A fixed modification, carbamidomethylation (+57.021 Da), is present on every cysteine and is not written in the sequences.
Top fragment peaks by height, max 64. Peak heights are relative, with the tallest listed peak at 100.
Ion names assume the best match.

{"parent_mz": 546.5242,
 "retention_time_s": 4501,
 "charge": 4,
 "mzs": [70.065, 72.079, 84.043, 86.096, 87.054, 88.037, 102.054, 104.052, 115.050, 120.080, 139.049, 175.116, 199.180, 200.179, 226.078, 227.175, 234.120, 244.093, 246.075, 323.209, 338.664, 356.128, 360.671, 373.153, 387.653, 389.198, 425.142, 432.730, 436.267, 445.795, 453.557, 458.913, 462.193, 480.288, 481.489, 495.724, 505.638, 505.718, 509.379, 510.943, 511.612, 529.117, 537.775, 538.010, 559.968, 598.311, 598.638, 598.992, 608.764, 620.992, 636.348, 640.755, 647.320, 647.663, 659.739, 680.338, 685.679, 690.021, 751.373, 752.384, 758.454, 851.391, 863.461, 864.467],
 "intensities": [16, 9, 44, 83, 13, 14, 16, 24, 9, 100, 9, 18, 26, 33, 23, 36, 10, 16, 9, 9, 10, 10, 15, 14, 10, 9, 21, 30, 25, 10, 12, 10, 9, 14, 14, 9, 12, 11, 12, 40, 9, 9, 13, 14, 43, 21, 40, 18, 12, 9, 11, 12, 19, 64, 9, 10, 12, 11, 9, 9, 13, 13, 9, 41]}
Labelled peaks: immonium P 70.07; immonium E-H2O 84.04; immonium L/I 86.10; a1+ 102.05; immonium M 104.05; immonium F 120.08; y1+ 175.12; b2-H2O+ 226.08; b2+ 244.09; b3-H2O+ 373.15; y7++ 436.27; y12+++ 458.91; y13+++ 510.94; y14+++ 559.97; y15+++ 598.31; y6+ 758.45
First choice: ENFDFRPGMMSINLDLKR
Confidence: very likely, 90%
Alternative assignments: nothing close
Elemental formula: C95H151N27O28S2
Calculated monoisotopic mass: 2182.0663 Da
Error: +0.6 ppm
Share of listed intensity explained: 41%
Cleavages seen: 8 of 17
Precursor neutral mass: 2182.068 Da
Order not shown by the fragments: E1-N2, P7-S11, N13-K17

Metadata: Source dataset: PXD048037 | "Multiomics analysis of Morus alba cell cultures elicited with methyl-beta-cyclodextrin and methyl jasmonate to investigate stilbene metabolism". Material from Morus alba was analysed. Sample details: material: suspension culture cells; extract: total protein, phenol extraction, tryptic digest; time: 24 h. For digestion, trypsin was used. Fragmentation was carried out by CID, with 6550 iFunnel Q-TOF LC/MS as the instrument.